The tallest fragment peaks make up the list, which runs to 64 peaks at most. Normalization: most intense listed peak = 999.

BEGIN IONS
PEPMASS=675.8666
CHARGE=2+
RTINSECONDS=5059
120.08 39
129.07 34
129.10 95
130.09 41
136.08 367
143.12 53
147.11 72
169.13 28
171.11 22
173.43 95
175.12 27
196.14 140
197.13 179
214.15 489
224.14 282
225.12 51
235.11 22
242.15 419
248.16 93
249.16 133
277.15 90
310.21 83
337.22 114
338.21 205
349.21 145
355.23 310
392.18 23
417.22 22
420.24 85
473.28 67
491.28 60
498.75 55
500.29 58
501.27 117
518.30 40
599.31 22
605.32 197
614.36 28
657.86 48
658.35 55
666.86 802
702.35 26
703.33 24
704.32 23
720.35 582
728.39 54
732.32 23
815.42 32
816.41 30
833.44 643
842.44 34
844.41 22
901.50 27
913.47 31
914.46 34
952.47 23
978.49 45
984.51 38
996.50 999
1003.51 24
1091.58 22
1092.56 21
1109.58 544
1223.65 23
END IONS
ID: QLIYLDNAATTK
Estimated probability: 0.99
Monoisotopic mass: 1349.7191 Da; Precursor mass error: -0.3 ppm; Matched intensity: 87%; Backbone bonds with an ion: 10 of 11; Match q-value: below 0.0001; Observed mass: 1349.719 Da; Order not shown by the fragments: Q1-L2
Interpreted peaks:
129.10,y1-H2O+
130.09,y1-NH3+
136.08,imm. Y
147.11,y1+
214.15,a2+
224.14,b2-H2O+
225.12,b2-NH3+
242.15,b2+
248.16,y2+
249.16,int(IY-CO)
277.15,int(IY)
337.22,b3-H2O+
338.21,b3-NH3+
349.21,y3+
355.23,b3+
392.18,int(YLD)
417.22,y8++
420.24,y4+
491.28,y5+
498.75,y9++
500.29,b4-H2O+
501.27,b4-NH3+
518.30,b4+
605.32,y6+
614.36,b5-NH3+
666.86,precursor-H2O++
702.35,y7-H2O+
703.33,y7-NH3+
720.35,y7+
728.39,b6-H2O+
815.42,y8-H2O+
816.41,y8-NH3+
833.44,y8+
842.44,b7-H2O+
913.47,b8-H2O+
914.46,b8-NH3+
978.49,y9-H2O+
984.51,b9-H2O+
996.50,y9+
1091.58,y10-H2O+
1092.56,y10-NH3+
1109.58,y10+

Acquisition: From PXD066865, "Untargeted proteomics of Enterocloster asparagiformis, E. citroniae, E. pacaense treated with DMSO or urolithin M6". Sample details: material: cell lysate; treatment: vehicle (DMSO); time: 4 h. The digestion used trypsin. The instrument was Orbitrap Fusion.